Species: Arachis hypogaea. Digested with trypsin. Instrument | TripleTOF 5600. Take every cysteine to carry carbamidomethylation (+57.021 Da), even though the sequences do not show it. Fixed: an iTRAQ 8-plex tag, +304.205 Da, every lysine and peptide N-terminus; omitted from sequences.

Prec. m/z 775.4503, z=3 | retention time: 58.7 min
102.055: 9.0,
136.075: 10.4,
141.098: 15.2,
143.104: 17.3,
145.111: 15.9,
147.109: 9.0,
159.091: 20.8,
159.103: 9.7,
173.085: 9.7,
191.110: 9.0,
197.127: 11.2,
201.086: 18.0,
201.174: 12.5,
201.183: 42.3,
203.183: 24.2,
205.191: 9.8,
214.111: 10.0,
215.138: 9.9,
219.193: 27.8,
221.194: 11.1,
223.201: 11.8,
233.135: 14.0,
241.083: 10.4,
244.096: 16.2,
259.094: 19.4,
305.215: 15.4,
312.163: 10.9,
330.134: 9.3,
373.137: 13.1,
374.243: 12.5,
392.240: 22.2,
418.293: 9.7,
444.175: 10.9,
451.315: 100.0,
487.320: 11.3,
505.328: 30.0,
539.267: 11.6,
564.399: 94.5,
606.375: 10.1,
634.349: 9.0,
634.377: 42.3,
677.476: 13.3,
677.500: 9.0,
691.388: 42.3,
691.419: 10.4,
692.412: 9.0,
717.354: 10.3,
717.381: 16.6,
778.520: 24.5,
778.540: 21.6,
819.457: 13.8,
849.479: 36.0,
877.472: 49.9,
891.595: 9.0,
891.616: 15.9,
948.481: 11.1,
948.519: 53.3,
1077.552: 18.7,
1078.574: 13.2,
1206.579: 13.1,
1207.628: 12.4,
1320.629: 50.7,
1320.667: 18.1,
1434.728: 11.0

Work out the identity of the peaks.
* 451.315 = y1 +K
* 564.399 = y2 +L
* 677.476 = y3 +L
* 778.540 = y4 +T
* 891.616 = y5 +L
* 392.240 = b1 +S
* 505.328 = b2 +L
* 634.377 = b3 +E
* 691.388 = b4 +G
* 877.472 = b5 +W
* 948.519 = b6 +A
* 1077.552 = b7 +E
* 1206.579 = b8 +E
* 1320.629 = b9 +N
* 487.320 = b2-H2O
* 606.375 = a3
* 849.479 = a5
* 197.127 = int LT-H2O
* 201.086 = int AE
* 215.138 = int LT
* 241.083 = int EE-H2O
* 259.094 = int EE
* 373.137 = int EEN
* 102.055 = immonium E
* 159.091 = immonium W

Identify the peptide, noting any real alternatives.
SLEGWAEENILTLLK (0.99)

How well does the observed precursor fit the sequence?
The m/z calculates to 775.4489, so the error is +1.8 ppm.

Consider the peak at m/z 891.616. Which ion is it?
Assignment for m/z 891.616: y5, i.e. the last 5 residues (LTLLK), charge 1+.

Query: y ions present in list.
y1, y2, y3, y4 and y5.

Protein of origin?
Acyl-[acyl-carrier-protein] desaturase (Q9SW87), residues 85 to 99 (not unique: other genes encoding it, 4).